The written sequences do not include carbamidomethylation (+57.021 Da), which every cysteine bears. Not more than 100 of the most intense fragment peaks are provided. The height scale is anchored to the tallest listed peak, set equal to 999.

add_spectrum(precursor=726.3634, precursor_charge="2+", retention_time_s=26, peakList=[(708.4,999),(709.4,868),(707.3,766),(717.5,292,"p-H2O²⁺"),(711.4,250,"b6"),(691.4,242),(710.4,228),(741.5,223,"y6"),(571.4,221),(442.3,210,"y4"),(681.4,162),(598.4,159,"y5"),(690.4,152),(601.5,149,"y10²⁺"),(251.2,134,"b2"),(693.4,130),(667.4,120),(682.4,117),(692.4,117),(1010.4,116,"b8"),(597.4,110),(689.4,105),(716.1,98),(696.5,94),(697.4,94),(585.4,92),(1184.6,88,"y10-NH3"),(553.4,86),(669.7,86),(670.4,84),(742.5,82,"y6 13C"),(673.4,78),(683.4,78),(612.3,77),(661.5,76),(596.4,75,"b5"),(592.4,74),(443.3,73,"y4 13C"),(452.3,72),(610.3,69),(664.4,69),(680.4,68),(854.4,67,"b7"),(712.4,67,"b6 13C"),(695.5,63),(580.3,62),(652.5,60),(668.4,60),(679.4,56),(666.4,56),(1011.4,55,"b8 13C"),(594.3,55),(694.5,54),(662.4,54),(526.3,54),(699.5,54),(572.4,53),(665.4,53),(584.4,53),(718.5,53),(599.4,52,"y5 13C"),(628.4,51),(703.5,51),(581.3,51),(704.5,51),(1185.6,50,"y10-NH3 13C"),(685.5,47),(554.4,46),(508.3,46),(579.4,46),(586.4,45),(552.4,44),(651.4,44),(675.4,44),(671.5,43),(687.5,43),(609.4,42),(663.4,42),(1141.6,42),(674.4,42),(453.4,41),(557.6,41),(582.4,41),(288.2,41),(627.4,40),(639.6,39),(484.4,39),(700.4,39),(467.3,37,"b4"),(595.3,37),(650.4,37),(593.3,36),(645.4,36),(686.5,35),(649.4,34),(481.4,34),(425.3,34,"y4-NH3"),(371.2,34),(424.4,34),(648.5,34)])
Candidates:
1. IHSEEDE[Methyl]RPIGR [85%]
Modifications: methylation on E7; Elemental formula: C60H98N20O22; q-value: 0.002; Neutral mass: 1450.712 Da; Residues the ladder does not order: I1-H2, S3-E4, P9-R12

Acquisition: Cells pelleted and boiled in SDS buffer; SDS-PAGE with six gel slices per lane; TCEP reduction, iodoacetamide alkylation, trypsin digestion; label-free HPLC-ESI-MS/MS on an LTQ Orbitrap Velos Pro. For digestion, trypsin was used. What were the spectra measured on? LTQ Orbitrap Velos. Fragments were measured at unit resolution, so match them within 0.5 m/z.